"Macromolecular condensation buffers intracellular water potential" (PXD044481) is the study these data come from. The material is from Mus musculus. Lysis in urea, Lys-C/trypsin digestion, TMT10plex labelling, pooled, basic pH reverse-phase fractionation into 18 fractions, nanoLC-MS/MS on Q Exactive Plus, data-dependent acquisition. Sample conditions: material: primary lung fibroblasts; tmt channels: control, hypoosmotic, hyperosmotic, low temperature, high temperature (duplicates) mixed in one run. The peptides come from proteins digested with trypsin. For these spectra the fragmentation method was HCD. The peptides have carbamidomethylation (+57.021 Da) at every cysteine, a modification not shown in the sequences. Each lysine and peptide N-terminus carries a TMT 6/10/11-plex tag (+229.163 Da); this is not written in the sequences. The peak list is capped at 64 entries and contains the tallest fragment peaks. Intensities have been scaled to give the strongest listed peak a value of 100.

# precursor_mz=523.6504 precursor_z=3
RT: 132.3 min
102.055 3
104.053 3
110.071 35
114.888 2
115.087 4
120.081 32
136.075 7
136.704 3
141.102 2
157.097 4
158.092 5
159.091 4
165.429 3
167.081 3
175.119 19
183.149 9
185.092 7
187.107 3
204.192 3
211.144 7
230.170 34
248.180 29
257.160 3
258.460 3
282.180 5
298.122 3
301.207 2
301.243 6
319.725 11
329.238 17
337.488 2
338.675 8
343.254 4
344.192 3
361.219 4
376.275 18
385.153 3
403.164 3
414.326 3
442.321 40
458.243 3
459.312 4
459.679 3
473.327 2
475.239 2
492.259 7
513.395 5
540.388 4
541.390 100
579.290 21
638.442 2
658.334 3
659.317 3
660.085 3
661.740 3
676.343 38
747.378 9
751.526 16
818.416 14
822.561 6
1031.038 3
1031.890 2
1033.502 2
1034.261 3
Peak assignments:
175.12 → y1
361.22 → y3
492.26 → y4
579.29 → y5
676.34 → y6
338.68 → y6(2+)
747.38 → y7
818.42 → y8
329.24 → b1
442.32 → b2
541.39 → b3
638.44 → b4
751.53 → b5
822.56 → b6
158.09 → y1-NH3
257.16 → y2-NH3
344.19 → y3-NH3
658.33 → y6-H2O
659.32 → y6-NH3
301.24 → a1
414.33 → a2
513.40 → a3
157.10 → int. PS-CO
167.08 → int. PS-H2O
183.15 → int. PL-CO
185.09 → int. PS
187.11 → int. SV
211.14 → int. PL
282.18 → int. PLA
403.16 → int. PSMS
104.05 → immonium M
230.17 → cleaved tag
Candidates:
  VLVPLAAPSMSVR 0.99
PTMs: only the fixed ones; Mass error: -1.8 ppm; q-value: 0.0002; Observed mass: 1567.929 Da